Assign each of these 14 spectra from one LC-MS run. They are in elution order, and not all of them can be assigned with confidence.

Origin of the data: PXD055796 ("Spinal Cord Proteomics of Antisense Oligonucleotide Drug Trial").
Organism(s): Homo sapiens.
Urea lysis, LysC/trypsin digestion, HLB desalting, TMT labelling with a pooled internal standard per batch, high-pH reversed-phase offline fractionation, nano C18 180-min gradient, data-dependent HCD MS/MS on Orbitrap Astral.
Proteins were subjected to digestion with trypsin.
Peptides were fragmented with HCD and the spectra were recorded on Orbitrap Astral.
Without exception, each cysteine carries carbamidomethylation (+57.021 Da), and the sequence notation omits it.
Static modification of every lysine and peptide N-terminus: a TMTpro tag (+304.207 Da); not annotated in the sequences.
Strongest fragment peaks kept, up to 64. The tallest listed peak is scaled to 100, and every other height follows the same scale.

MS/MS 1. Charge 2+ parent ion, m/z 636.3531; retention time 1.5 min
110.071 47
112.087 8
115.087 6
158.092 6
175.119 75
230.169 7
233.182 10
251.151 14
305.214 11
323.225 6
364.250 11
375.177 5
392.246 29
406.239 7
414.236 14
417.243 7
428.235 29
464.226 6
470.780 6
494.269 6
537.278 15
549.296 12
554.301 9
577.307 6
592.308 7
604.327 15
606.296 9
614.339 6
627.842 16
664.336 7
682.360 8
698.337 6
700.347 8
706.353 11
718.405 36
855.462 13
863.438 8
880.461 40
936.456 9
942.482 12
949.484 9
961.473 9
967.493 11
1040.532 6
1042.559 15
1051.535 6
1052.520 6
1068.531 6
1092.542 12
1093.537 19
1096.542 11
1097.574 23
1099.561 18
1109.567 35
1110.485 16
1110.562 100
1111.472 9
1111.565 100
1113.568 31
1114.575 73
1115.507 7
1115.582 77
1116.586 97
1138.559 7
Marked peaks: 175.119 (y1), 110.071 (H immonium), 880.461 (y7), 718.405 (b4), 392.246 (b1), 428.235 (b5(2+)), 627.842 (p-NH3(2+)), 537.278 (y4-NH3), 855.462 (b5), 549.296 (b7(2+)), 364.250 (a1), 305.214 (tag ion), 706.353 (int. PTQHLE), 554.301 (y4), 682.360 (y5), 112.087 (R-NH3 immonium), 863.438 (y7-NH3), 417.243 (y3), 577.307 (int. PTQHL), 464.226 (int. PTQH), 158.092 (y1-NH3)
Putative peptide: SPTQHLER, 98%
Formula: C48[13C]7H91N15[15N]2O17
Calculated monoisotopic mass: 1270.6954 Da
Share of listed intensity explained: 32%
Source protein: CYFIP-related Rac1 interactor B (CYRIB, Q9NUQ9)
Protein positions: 117-124
Protein's organism: Homo sapiens
Peptide ends: one end was not made by the enzyme

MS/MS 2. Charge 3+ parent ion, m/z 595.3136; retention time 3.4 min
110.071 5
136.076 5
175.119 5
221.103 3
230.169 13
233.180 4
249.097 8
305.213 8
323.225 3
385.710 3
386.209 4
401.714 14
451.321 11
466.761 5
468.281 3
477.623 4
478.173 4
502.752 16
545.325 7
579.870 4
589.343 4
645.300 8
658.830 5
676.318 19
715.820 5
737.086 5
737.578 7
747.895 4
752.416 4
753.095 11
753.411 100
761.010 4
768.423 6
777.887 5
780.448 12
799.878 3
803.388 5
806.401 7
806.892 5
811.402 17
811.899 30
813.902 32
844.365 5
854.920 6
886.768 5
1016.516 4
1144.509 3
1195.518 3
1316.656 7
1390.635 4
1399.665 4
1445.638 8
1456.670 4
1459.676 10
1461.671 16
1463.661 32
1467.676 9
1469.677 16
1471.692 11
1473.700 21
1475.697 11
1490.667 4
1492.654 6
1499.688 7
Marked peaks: no ion series assigned
Putative peptide: no confident match

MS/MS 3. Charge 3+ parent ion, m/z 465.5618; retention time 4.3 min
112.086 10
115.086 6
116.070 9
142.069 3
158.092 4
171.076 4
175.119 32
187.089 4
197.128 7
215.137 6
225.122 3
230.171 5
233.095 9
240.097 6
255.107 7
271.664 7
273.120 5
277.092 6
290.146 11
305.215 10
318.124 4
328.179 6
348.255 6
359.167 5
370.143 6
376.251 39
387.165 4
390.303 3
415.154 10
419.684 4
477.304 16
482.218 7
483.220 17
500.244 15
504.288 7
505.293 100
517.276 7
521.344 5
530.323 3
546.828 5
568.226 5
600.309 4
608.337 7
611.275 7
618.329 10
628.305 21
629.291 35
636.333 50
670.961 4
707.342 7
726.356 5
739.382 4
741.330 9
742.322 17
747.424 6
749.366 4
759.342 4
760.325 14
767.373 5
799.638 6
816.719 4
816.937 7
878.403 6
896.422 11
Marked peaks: 505.293 (b2), 636.333 (b3), 376.251 (b1), 175.119 (y1), 628.305 (y5), 742.322 (y6-NH3), 500.244 (y4-NH3), 290.146 (y2), 618.329 (b3-H2O), 305.215 (tag ion), 112.086 (R-NH3 immonium), 741.330 (y6-H2O), 517.276 (y4), 611.275 (y5-NH3), 608.337 (a3), 197.128 (int. E(-h2o)L-CO), 348.255 (a1), 878.403 (b5), 767.373 (b4), 273.120 (y2-NH3), 759.342 (y6), 739.382 (a4), 387.165 (y3-NH3), 749.366 (b4-H2O), 158.092 (y1-NH3), 225.122 (int. E(-h2o)L)
Putative peptide: AEMME(-h2o)LNDR, 90%
Formula: C51[13C]7H96N14[15N]2O19S2
Calculated monoisotopic mass: 1393.6655 Da
Share of listed intensity explained: 59%
Source protein: Glial fibrillary acidic protein (GFAP, P14136)
Protein positions: 71-79
Protein's organism: Homo sapiens

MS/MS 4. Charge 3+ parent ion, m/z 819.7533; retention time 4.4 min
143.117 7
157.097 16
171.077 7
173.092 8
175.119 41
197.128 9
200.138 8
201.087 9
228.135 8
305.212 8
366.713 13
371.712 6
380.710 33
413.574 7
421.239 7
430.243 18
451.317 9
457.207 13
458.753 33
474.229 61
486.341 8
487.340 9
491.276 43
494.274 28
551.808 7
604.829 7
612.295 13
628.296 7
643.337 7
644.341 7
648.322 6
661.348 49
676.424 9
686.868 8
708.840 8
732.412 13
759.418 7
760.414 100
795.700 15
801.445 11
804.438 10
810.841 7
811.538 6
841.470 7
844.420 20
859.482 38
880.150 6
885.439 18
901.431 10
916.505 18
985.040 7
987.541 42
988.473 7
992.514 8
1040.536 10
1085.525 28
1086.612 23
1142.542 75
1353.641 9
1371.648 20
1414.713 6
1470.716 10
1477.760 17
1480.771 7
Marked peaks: 760.414 (b5), 1142.542 (y12), 474.229 (y4), 661.348 (b4), 491.276 (b2), 987.541 (b8), 175.119 (y1), 859.482 (b6), 1085.525 (y11), 1086.612 (b9), 1371.648 (y15), 844.420 (y8), 916.505 (b7), 157.097 (int. GV), 457.207 (y4-NH3), 901.431 (y9), 1470.716 (y16), 201.087 (int. P(ox)S), 1353.641 (y15-H2O), 173.092 (int. TA), 228.135 (int. VGA), 305.212 (tag ion), 841.470 (b6-H2O), 988.473 (y10), 644.341 (y6), 171.077 (int. P(ox)G), 643.337 (b4-H2O)
Putative peptide: GEP(ox)GVVGAVGTAGPSGP(ox)SGLP(ox)GER, 70%

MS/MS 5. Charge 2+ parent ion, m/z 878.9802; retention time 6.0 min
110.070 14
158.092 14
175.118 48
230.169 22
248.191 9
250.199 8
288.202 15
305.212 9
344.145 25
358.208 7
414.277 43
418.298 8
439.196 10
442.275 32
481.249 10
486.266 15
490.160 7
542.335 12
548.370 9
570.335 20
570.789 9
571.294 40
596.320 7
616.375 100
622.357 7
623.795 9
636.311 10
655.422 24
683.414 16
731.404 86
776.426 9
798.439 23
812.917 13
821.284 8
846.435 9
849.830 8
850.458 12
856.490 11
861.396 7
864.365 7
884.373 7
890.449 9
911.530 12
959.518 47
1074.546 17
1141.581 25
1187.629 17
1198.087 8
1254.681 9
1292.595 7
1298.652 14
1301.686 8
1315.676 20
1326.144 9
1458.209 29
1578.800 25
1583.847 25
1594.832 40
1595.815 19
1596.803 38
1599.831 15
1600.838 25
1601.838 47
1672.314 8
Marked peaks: 616.375 (y5), 731.404 (y6), 175.118 (y1), 959.518 (y8), 414.277 (a1), 571.294 (b7(2+)), 442.275 (b1), 1141.581 (b7), 344.145 (int. DID), 655.422 (a3), 798.439 (b4), 1315.676 (y11), 570.335 (b2), 1187.629 (y10), 1074.546 (y9), 683.414 (b3), 486.266 (y4-NH3), 288.202 (y2), 1298.652 (y11-NH3), 110.070 (H immonium), 158.092 (y1-NH3), 542.335 (a2), 911.530 (b5), 1254.681 (b8), 846.435 (y7), 305.212 (tag ion), 358.208 (y3-NH3)
Putative peptide: HQLDIDDLQSIR, 99%
Formula: C69[13C]7H126N20[15N]2O25
Calculated monoisotopic mass: 1755.9440 Da
Share of listed intensity explained: 58%
Peptide ends: one end was not made by the enzyme

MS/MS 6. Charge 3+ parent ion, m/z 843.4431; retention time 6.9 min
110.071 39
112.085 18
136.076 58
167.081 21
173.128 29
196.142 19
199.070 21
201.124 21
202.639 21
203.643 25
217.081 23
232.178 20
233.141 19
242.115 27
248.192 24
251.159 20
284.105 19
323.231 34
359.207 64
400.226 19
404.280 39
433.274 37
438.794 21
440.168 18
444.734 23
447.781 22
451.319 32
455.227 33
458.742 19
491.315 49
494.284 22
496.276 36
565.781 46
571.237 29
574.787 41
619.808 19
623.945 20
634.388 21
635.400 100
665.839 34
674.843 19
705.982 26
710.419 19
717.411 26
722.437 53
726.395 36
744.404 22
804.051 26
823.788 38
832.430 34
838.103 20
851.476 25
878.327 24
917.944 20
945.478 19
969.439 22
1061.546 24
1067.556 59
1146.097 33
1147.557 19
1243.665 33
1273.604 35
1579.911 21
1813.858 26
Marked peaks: 635.400 (y3), 1067.556 (y7), 722.437 (y4), 491.315 (b2), 404.280 (b1), 832.430 (b5), 1243.665 (b9-H2O), 451.319 (y1), 571.237 (int. PEDTQ), 717.411 (b4), 851.476 (y5), 1061.546 (b7)
Putative peptide: VSPEDTQSLSLSEESPSK, 99%
Formula: C95[13C]14H180N22[15N]4O41
Calculated monoisotopic mass: 2527.3150 Da
Share of listed intensity explained: 27%
Source protein: Microtubule-associated protein 1A (MAP1A, P78559)
Protein positions: 1189-1206
Protein's organism: Homo sapiens
Peptide ends: one end was not made by the enzyme

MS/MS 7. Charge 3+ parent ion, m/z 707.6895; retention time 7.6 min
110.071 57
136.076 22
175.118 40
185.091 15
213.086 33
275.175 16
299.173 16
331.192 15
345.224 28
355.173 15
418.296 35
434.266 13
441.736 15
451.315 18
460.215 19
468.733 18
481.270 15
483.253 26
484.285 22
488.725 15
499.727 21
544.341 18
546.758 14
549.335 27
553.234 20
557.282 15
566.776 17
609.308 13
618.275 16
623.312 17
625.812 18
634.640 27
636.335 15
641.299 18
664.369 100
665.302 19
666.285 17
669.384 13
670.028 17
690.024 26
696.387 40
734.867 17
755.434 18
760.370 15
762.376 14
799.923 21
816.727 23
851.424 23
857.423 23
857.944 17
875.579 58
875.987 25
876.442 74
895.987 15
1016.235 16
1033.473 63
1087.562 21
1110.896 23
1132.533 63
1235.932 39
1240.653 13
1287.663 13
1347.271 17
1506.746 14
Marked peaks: 664.369 (b3), 876.442 (b5), 1033.473 (y9), 1132.533 (y10), 110.071 (H immonium), 175.118 (y1), 418.296 (b1), 345.224 (y3), 549.335 (b2), 136.076 (Y immonium), 623.312 (y5), 566.776 (y10(2+)), 760.370 (y6), 488.725 (y8(2+))
Putative peptide: IMDPN(deam)IVGSEHYDVAR, 95%
Formula: C86[13C]7H146N22[15N]2O30S
Calculated monoisotopic mass: 2120.0533 Da
Share of listed intensity explained: 37%
Source protein: ATP synthase F(1) complex subunit beta, mitochondrial (ATP5F1B, P06576)
Protein positions: 407-422
Protein's organism: Homo sapiens

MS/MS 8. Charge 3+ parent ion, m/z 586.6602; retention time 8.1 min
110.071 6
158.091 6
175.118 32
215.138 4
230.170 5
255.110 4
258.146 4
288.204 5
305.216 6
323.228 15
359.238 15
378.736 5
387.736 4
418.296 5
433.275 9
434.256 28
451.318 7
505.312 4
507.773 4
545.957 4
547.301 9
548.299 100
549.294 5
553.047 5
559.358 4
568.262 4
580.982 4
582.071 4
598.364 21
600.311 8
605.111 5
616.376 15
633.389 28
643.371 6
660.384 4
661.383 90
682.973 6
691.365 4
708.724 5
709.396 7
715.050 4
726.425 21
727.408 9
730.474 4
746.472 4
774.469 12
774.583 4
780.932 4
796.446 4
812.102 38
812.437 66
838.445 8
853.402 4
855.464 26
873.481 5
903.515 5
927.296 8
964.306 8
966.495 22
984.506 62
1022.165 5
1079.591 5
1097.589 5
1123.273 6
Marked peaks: no ion series assigned
Putative peptide: no confident match

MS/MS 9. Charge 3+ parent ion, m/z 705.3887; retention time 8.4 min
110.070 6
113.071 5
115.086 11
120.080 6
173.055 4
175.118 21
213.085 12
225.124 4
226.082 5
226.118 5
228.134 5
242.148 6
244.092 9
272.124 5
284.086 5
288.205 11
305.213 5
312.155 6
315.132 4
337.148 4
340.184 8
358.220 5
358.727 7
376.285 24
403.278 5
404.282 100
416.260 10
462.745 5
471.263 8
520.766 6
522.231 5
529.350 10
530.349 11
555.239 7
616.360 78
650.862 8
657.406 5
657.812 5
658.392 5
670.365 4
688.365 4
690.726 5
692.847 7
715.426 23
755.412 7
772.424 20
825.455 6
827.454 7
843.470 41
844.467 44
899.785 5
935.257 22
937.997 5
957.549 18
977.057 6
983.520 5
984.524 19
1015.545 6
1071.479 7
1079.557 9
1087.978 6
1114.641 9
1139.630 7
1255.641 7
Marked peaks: 404.282 (b1), 616.360 (b3), 844.467 (b5), 843.470 (y7), 376.285 (a1), 715.426 (b4), 175.118 (y1), 772.424 (y6), 213.085 (int. PD), 288.205 (y2), 529.350 (y4), 416.260 (y3), 244.092 (int. NE), 827.454 (b5-NH3), 755.412 (y6-NH3), 242.148 (int. LQ), 825.455 (y7-H2O), 312.155 (int. PDV), 305.213 (tag ion), 226.082 (int. NE-H2O), 272.124 (int. DGV), 658.392 (y5), 173.055 (int. DG), 315.132 (int. ANE)
Putative peptide: VPDVQ(deam)DGVRANELQLR, 70%; else VPDVQDGVRANELQLR via the M+1 peak, 15%
A deamidated peptide is hard to tell from a heavier isotope of the unmodified one.
Source protein: Plectin (PLEC, Q15149)
Protein positions: 402-417
Protein's organism: Homo sapiens

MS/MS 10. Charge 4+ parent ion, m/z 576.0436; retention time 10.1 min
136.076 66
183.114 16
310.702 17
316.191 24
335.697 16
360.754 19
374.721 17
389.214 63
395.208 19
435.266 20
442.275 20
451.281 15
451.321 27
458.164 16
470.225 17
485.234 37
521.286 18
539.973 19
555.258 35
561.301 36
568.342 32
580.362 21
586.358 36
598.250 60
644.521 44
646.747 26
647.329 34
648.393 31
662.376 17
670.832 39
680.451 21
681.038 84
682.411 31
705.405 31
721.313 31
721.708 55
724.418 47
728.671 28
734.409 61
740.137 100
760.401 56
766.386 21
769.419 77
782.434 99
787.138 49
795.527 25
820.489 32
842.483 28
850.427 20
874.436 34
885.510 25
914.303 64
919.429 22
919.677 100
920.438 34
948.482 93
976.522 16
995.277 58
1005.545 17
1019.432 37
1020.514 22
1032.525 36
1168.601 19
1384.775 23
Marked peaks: 136.076 (Y immonium), 389.214 (y3), 1032.525 (y8), 920.438 (y7+i), 648.393 (b3), 705.405 (b4), 919.429 (y7), 1168.601 (b8)
Putative peptide: ELTGYNADVICLQEVDR via the M+2 peak, 35%; else EGSTSSSLEPEPDTEK, 10%
Another sequence also explains some of the peaks.

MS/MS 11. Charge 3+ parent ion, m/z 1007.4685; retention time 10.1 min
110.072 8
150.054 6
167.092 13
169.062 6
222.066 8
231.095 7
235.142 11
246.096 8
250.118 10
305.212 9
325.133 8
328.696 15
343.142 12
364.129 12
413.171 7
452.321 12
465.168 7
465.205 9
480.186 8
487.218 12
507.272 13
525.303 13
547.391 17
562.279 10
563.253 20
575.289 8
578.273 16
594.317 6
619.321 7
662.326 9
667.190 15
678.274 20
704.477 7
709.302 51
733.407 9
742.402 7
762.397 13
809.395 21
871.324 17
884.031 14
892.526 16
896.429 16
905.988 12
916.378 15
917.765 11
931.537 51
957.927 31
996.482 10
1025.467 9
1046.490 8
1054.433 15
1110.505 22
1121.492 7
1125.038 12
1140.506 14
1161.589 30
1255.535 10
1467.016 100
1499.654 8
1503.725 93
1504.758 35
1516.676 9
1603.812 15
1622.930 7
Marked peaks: 1503.725 (y14), 1161.589 (y11), 809.395 (b5), 896.429 (b6), 1140.506 (b8), 507.272 (b2), 343.142 (int. PMN), 305.212 (tag ion), 1025.467 (b7), 1516.676 (b11), 1499.654 (b11-NH3), 619.321 (y5)
Putative peptide: SDSTNSEDNYVPMNPGSSTLLAMER via the M+1 peak, 90%
Formula: C118[13C]7H200N32[15N]2O48S2
Calculated monoisotopic mass: 3018.3871 Da
Share of listed intensity explained: 23%
Source protein: GRB2-associated-binding protein 2 (GAB2, Q9UQC2)
Protein positions: 443-467
Protein's organism: Homo sapiens

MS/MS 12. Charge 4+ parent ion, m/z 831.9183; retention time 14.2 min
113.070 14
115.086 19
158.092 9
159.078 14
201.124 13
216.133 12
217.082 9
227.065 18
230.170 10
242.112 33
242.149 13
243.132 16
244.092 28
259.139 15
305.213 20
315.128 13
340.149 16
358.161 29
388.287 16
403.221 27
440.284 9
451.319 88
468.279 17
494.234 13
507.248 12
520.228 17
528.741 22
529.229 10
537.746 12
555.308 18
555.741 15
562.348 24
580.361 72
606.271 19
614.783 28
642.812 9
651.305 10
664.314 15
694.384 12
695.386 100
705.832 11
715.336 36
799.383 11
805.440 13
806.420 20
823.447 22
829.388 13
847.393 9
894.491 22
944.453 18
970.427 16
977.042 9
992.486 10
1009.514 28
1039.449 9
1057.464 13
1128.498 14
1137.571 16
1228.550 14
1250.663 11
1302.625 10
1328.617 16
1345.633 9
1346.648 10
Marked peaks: 695.386 (y3), 451.319 (y1), 580.361 (y2), 715.336 (b3), 358.161 (int. LED), 614.783 (b8-NH3(2+)), 244.092 (int. QD), 1009.514 (y6), 403.221 (y4-H2O(2+)), 562.348 (y2-H2O), 528.741 (b6-NH3(2+)), 823.447 (y4), 894.491 (y5), 806.420 (y4-NH3), 305.213 (tag ion), 555.308 (b2), 468.279 (b1), 243.132 (int. LE), 340.149 (int. LED-H2O), 1137.571 (y7), 664.314 (b9-NH3(2+)), 1228.550 (b8-NH3), 201.124 (int. TV), 805.440 (y4-H2O), 242.149 (int. LQ), 315.128 (int. QDA), 1250.663 (y8), 992.486 (y6-NH3), 440.284 (a1)
Putative peptide: YSCDRSATVTRLEDLLQDAQDEK via the M+3 peak, 75%; else YSCDRSATVTRLEDLLQ(deam)DAQDEK via the M+2 peak, 15%
A deamidated peptide is hard to tell from a heavier isotope of the unmodified one.
Source protein: Plectin (PLEC, Q15149)
Protein positions: 886-908
Protein's organism: Homo sapiens

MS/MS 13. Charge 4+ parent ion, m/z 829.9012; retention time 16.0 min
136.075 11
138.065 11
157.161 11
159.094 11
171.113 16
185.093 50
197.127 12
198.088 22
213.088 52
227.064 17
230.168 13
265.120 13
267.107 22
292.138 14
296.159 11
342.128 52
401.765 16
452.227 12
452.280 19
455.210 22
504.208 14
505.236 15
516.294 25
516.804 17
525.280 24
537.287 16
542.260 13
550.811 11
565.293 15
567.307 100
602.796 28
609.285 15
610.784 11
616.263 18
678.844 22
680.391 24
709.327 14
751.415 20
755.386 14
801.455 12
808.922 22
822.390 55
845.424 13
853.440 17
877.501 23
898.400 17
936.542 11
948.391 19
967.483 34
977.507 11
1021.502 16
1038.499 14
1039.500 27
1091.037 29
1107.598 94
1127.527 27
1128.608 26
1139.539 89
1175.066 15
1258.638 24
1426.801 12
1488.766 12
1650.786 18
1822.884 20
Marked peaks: 567.307 (b2), 1039.500 (b7+i), 680.391 (b3), 678.844 (y11(2+)), 1822.884 (y15), 452.280 (b1), 1650.786 (y13), 1038.499 (b7), 136.075 (Y immonium)
Putative peptide: FDLDGDAPDEIATYMVEHDFILQAER via the M+2 peak, 55%

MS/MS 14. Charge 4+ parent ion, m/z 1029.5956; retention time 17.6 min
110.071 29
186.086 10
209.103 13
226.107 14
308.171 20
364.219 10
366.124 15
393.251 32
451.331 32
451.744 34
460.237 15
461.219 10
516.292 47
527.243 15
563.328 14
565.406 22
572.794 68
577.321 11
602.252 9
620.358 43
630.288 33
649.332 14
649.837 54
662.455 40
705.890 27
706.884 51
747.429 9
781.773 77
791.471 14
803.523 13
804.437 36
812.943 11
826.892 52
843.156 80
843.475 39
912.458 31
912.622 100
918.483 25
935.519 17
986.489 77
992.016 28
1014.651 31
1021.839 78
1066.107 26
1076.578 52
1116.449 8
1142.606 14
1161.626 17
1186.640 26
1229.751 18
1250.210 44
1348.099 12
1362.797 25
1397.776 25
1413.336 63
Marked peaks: 649.837 (b9(2+)+i), 620.358 (b3), 804.437 (b5), 110.071 (H immonium), 705.890 (b10(2+)), 1066.107 (b17-NH3(2+)), 918.483 (b6), 649.332 (b9(2+)), 1142.606 (b8-H2O), 803.523 (y5), 812.943 (b12(2+))
Putative peptide: SLDPSNLEHLITPLVTIGHIALLAPDQFAAPLK via the M+2 peak, 60%